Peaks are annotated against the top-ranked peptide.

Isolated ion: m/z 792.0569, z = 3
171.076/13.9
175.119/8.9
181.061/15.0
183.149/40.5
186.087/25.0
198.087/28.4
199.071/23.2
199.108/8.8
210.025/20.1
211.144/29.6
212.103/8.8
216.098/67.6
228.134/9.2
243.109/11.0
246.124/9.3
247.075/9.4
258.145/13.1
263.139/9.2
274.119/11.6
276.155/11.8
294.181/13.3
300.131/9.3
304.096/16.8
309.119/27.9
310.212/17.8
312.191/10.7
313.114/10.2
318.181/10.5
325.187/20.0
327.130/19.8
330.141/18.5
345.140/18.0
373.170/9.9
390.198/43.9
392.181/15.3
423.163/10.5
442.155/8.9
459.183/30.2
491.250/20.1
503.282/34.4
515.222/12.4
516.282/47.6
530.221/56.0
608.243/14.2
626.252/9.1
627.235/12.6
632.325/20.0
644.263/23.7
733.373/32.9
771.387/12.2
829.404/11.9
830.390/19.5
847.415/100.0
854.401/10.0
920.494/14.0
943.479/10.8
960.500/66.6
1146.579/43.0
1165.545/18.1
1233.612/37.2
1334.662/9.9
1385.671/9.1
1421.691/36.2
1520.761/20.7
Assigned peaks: 183.149 PI-CO internal | 186.087 NA internal | 198.087 SQ-H2O internal | 199.071 b2-H2O+ | 211.144 PI internal | 212.103 NP internal | 216.098 SQ internal | 228.134 LN internal | 243.109 QN internal | 246.124 SW-CO internal | 258.145 y2-H2O+ | 274.119 SW internal | 276.155 y2+ | 300.131 NAN internal | 310.212 PIV internal | 325.187 NPI internal | 327.130 b3-H2O+ | 330.141 SQN internal | 345.140 b3+ | 373.170 y3-NH3+ | 390.198 y3+ | 442.155 b4-NH3+ | 459.183 b4+ | 503.282 y4+ | 530.221 b5+ | 626.252 b6-H2O+ | 627.235 b6-NH3+ | 632.325 y5+ | 644.263 b6+ | 733.373 y6+ | 829.404 y7-H2O+ | 830.390 y7-NH3+ | 847.415 y7+ | 854.401 b8+ | 943.479 y8-NH3+ | 960.500 y8+ | 1146.579 y9+ | 1233.612 y10+ | 1334.662 y11+ | 1421.691 y12+ | 1520.761 y13+
Ranked matches:
* (+42.01)-SSQNANPIVSTSWLNTELNEK, 0.99
Mods: acetylation on the N-terminus
Theoretical neutral mass: 2373.1448 Da
Mass error: +1.7 ppm
Bond coverage: 16 of 20
From protein: Rhodanese domain-containing protein (PLOB_00043910, A0ABN8PK52)
Organism: Porites lobata
Order not shown by the fragments: S1-Q3, P7-I8, E20-K21

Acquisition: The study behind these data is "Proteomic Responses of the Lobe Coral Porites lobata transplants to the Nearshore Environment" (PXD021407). Sample origin: Porites lobata. Coral host S9 fraction in 6 M urea, centrifuged to remove zooxanthellae; reduced, alkylated, trypsin-digested; nanoLC C18 (5-35% acetonitrile, 90 min) on Q Exactive, top-20 DDA, triplicate injections, QC every 5th injection. Conditions of this sample: material: coral fragment; extract: host S9 post-mitochondrial protein fraction, tryptic digest. Enzyme: trypsin. Setup: Q Exactive, HCD.